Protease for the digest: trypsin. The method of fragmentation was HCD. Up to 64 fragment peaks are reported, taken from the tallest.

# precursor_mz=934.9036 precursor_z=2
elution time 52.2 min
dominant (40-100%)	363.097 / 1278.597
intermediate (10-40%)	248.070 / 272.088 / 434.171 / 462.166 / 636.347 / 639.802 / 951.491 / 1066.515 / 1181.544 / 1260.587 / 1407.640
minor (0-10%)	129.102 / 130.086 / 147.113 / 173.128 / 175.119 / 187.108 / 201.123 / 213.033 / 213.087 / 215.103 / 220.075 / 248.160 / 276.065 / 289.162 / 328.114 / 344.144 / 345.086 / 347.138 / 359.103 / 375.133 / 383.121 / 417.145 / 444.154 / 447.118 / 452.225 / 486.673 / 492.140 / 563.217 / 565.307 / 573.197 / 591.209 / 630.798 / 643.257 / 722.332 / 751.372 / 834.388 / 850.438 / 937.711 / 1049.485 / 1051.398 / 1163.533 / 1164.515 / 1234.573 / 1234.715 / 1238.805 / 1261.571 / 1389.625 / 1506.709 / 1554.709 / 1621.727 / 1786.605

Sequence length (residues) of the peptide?
The peptide is 16 residues long.

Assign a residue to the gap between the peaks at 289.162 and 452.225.
Here the gap is 163.063, a match for tyrosine (Y) with its residue mass of 163.063.

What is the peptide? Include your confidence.
  SC[Carbamidomethyl]DVEPN[Deamidated]DTVDALYNR	99%

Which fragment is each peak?
1278.60 y11 | 363.10 b3 | 1181.54 y10 | 636.35 y5 | 248.07 b2 | 639.80 y11^2 | 951.49 y8 | 1066.52 y9 | 462.17 b4 | 1260.59 y11-H2O | 434.17 a4 | 1407.64 y12 | 751.37 y6 | 276.07 internal C[Carbamidomethyl]D | 1389.63 y12-H2O | 565.31 y4 | 173.13 internal TV-CO | 452.23 y3 | 187.11 internal DV-CO | 850.44 y7 | 201.12 internal TV | 1261.57 y11-NH3 | 1621.73 y14 | 175.12 y1 | 643.26 internal PN[Deamidated]DTVD | 220.08 a2 | 328.11 internal PN[Deamidated]D | 375.13 internal C[Carbamidomethyl]DV | 344.14 internal DVE | 1164.52 y10-NH3 | 1049.49 y9-NH3 | 289.16 y2 | 215.10 internal DV | 630.80 y11-H2O^2 | 1506.71 y13 | 591.21 b5 | 573.20 b5-H2O | 444.15 b4-H2O | 213.09 internal PN[Deamidated] | 345.09 b3-H2O | 1163.53 y10-H2O | 563.22 a5

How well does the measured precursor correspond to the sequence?
By calculation the m/z is 934.9020, which means an error of +1.7 ppm.

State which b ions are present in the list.
b2, b3, b4 and b5.

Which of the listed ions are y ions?
y1, y2, y3, y4, y5, y6, y7, y8, y9, y10, y11, y12, y13 and y14.